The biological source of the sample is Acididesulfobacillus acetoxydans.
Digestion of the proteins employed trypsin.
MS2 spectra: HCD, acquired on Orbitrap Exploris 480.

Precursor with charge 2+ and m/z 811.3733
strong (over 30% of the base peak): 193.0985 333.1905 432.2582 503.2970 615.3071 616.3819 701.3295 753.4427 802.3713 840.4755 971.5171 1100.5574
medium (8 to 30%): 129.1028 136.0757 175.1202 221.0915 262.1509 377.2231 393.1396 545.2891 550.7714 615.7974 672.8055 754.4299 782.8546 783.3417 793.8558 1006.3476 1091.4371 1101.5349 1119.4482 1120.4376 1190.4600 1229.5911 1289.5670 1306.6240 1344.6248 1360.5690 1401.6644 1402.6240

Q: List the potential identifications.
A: GYGDEEMSHLAVASR (firm)

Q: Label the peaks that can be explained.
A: 136.0757 imm(Y); 175.1202 y(1); 193.0985 a(2); 221.0915 b(2); 262.1509 y(2); 333.1905 y(3); 377.2231 y(7)²⁺; 393.1396 b(4); 432.2582 y(4); 503.2970 y(5); 550.7714 y(10)²⁺; 615.3071 y(11)²⁺; 616.3819 y(6); 672.8055 y(12)²⁺; 701.3295 y(13)²⁺; 753.4427 y(7); 782.8546 y(14)²⁺; 802.3713 parent-H2O²⁺; 840.4755 y(8); 971.5171 y(9); 1006.3476 b(9); 1100.5574 y(10); 1119.4482 b(10); 1190.4600 b(11); 1229.5911 y(11); 1289.5670 b(12); 1344.6248 y(12); 1360.5690 b(13); 1401.6644 y(13)

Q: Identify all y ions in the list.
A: y1, y2, y3, y4, y5, y6, y7, y8, y9, y10, y11, y12, y13 and y14.

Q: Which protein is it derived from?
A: DNA binding domain, excisionase (DEACI_0085, A0A8S0VVH0), residues 221 to 235.

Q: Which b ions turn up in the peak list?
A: b2, b4, b9, b10, b11, b12 and b13.

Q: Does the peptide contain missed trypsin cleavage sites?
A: No site was missed.